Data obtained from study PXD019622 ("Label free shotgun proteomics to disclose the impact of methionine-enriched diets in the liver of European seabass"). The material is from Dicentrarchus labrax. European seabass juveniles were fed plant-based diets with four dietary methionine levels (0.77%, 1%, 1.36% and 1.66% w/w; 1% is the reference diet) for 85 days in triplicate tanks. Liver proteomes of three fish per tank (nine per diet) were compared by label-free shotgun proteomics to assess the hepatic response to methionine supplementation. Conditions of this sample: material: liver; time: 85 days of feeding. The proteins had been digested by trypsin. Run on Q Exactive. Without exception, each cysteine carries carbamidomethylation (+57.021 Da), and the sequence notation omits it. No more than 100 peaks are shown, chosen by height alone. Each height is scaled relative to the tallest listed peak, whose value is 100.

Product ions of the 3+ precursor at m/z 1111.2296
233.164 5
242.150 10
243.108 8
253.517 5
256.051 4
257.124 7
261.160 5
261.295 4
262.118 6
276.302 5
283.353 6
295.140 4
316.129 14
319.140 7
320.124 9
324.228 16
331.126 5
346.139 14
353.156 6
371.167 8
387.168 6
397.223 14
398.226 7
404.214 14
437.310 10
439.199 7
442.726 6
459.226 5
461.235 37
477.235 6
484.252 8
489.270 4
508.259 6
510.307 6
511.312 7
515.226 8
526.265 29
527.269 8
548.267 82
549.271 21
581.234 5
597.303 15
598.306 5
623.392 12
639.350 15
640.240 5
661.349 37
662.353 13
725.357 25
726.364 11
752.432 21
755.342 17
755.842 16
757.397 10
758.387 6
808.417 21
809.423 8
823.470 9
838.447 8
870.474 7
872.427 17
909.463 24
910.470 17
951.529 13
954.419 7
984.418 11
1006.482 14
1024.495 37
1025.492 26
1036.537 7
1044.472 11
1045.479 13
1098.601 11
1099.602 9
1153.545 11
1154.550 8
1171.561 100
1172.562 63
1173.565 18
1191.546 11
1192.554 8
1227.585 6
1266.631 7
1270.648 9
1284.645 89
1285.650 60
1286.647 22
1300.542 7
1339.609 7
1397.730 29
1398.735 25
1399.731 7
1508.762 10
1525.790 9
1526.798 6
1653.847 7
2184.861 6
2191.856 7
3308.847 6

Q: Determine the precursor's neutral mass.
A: 3330.667 Da, i.e. (m/z − 1.00728) × 3.

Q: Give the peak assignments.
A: internal-IF-CO (233.164), internal-QI (242.150), internal-NGA (243.108), internal-GAQ (257.124), internal-IF (261.160), internal-FN (262.118), internal-WE (316.129), internal-FNG (319.140), internal-FGD (320.124), b3 (324.228), internal-SGGE (331.126), internal-NGAQ (371.167), internal-WEA (387.168), internal-PIW (397.223), internal-PIW 13C (398.226), y4 (404.214), b4 (437.310), y5 (461.235), internal-IFDT (477.235), internal-IIFD (489.270), internal-LPIW (510.307), internal-WEAQ (515.226), internal-PIWE (526.265), internal-PIWE 13C (527.269), y6 (548.267), y6 13C (549.271), internal-PIWEA (597.303), internal-PIWEA 13C (598.306), b5 (623.392), y7 (661.349), y7 13C (662.353), internal-PIWEAQ (725.357), internal-PIWEAQ 13C (726.364), b6 (752.432), y8 (808.417), y8 13C (809.423), b7 (823.470), y9 (909.463), y9 13C (910.470), b8 (951.529), y10-H2O (1006.482), y10 (1024.495), y10 13C (1025.492), b9 (1098.601), b9 13C (1099.602), y11-H2O (1153.545), y11-H2O 13C (1154.550), y11 (1171.561), y11 13C (1172.562), y11 13C2 (1173.565), y12-H2O (1266.631), b11 (1270.648), y12 (1284.645), y12 13C (1285.650), y12 13C2 (1286.647), y13 (1397.730), y13 13C (1398.735), y13 13C2 (1399.731), y14-NH3 (1508.762), y14 (1525.790), y14 13C (1526.798), y16 (1653.847)

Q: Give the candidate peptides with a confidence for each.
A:
* LLPIWEAQFGDFFNGAQIIFDTFISGGEAK: very high, 99%

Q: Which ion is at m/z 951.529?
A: The peak at m/z 951.529 comes from b8, that is, the first 8 residues (LLPIWEAQ), charge 1+.

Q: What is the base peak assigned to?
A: m/z 1171.561 = y11; the last 11 residues (FDTFISGGEAK), charge 1+.